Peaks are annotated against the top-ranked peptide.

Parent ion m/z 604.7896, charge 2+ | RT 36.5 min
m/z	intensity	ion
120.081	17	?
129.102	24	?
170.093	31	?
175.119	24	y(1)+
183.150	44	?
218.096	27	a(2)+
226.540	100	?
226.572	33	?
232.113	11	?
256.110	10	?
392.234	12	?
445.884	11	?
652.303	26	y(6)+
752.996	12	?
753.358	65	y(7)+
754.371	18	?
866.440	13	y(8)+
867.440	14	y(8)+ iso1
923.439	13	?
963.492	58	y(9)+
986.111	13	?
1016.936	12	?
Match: NMPITGAAYDR
Assignment confidence: high, 99%
Molecular formula: C51H81N15O17S
Monoisotopic mass: 1207.5656 Da
Precursor error: -0.8 ppm
Cleavages seen: 5 of 10
Protein: Ubiquitin-like modifier-activating enzyme ATG7 (FOMPIDRAFT_1022889, S8EGC3)
Protein positions: 608-618
Order not fixed by the main ion series: N1-M2, G6-D10

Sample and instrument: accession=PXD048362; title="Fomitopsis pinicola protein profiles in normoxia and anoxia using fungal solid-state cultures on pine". Taxon: Fomitopsis pinicola. Shotgun proteomics compared the brown-rot fungus Fomitopsis pinicola grown in solid-state culture on pine wood under normoxia (air) and anoxia (nitrogen). The aim was to characterise the molecular changes, including wood-degrading enzymes, induced by each atmosphere. Proteolysis was carried out with trypsin. Measurements were performed with Orbitrap Exploris 480 as the instrument.